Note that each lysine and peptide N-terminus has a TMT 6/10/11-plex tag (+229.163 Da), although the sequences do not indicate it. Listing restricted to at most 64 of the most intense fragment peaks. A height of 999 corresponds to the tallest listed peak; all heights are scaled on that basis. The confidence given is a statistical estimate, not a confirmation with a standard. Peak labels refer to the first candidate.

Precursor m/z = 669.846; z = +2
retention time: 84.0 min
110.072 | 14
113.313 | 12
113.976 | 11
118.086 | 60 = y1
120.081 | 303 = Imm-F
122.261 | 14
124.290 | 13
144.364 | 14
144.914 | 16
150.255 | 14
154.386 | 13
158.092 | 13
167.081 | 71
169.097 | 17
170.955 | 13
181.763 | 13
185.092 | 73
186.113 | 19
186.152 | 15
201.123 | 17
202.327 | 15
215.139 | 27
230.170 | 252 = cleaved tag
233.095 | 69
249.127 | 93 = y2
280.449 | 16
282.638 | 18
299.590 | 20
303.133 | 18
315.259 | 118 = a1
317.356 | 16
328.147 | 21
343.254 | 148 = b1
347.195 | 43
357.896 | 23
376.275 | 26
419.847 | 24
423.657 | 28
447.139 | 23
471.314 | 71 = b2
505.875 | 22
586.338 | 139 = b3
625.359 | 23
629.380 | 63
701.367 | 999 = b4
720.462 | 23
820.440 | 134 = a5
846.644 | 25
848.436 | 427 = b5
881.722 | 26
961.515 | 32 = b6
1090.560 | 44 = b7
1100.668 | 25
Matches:
  IQDDFIEMV (confidence 99%)
Cleavages seen: 8 of 8; Protein match: Cupin type-1 domain-containing protein (KIW84_032049, A0A9D4XTC5); Protein positions: 558-566; Organism: Pisum sativum; Precursor neutral mass: 1337.677 Da; Order not shown by the fragments: none

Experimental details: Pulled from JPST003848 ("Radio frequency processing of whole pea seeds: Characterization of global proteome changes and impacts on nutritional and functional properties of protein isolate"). Species: Lathyrus oleraceus subsp. oleraceus. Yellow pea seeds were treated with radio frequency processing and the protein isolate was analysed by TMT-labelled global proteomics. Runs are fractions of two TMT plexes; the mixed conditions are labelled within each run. The sample: material: seed protein isolate. The enzyme used for digestion was trypsin. Instrument: Q Exactive; fragmentation: HCD.